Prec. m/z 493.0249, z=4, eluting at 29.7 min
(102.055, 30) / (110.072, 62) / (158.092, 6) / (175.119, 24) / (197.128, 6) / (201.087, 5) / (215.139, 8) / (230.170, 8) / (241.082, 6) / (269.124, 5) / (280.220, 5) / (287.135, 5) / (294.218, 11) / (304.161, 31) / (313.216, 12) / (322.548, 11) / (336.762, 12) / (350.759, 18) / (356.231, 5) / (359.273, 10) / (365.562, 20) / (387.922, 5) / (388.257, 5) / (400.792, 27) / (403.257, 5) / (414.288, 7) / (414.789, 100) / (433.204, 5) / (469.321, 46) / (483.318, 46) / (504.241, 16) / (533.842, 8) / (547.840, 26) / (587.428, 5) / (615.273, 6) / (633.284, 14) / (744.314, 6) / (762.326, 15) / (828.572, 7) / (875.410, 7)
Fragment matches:
102.055,imm(E)
110.072,imm(H)
158.092,y(1)-NH3
175.119,y(1)
201.087,internal-EA
230.170,whole tag
287.135,y(2)-NH3
294.218,b(1)++
304.161,y(2)
322.548,b(4)+++
350.759,b(2)++
365.562,b(5)+++
403.257,b(6)+++
414.789,b(3)++
433.204,y(3)
483.318,b(4)++
504.241,y(4)
547.840,b(5)++
587.428,b(1)
615.273,y(5)-H2O
633.284,y(5)
744.314,y(6)-H2O
762.326,y(6)
828.572,b(3)
875.410,y(7)
Likeliest peptide: [+229.1629]-K[+229.1629]IQHELEEAEER
Confidence: 0.50
Other candidates: [+229.1629]-K[+229.1629]LQHELEEAEER (0.50)

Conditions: Sample: Mus musculus. Recorded for this sample: strain: C57BL/6 background; material: tibialis anterior muscle; health: mixed: healthy and Duchenne muscular dystrophy models; multiplexed genotypes: wild type, mdx, mdx52 (3 mice each); fraction: IEF fraction 68. Cleavage enzyme: trypsin. MS instrument: Q Exactive | fragmentation: HCD.